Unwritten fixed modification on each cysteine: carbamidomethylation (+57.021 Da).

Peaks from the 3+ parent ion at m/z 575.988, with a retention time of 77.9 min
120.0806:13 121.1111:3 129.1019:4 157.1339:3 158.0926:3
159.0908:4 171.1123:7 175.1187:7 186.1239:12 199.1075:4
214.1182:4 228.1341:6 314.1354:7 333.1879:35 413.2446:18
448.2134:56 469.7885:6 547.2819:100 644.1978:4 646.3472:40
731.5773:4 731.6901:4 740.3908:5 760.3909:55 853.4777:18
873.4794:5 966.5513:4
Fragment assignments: 547.2819 [y5], 448.2134 [y4], 760.3909 [y7], 646.3472 [y6], 333.1879 [y3], 853.4777 [b7], 186.1239 [NV-CO internal], 175.1187 [y1], 314.1354 [b3], 171.1123 [a2], 228.1341 [LN internal], 873.4794 [y8], 740.3908 [b6], 199.1075 [b2], 966.5513 [b8], 214.1182 [NV internal], 158.0926 [y1-NH3]
Ranked matches:
1. TPDLK(gg)ALLNVVDSAR (99%)
Formula: C74H128N22O25; Theoretical neutral mass: 1724.9421 Da; From protein: 5'-3' exonuclease PLD3 (Pld3, O35405); Protein positions: 303-317; Species: Mus musculus; Measured neutral mass: 1724.942 Da; Order not shown by the fragments: T1-P2, L4-A6, S13-A14

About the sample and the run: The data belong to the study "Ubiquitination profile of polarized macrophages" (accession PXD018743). Sample from Mus musculus. Sample details: material: macrophages; treatment: vehicle (PBS); extract: K-ε-GG ubiquitin remnant peptide enrichment. Proteins were subjected to digestion with trypsin. MS/MS on Q Exactive, fragmentation by HCD.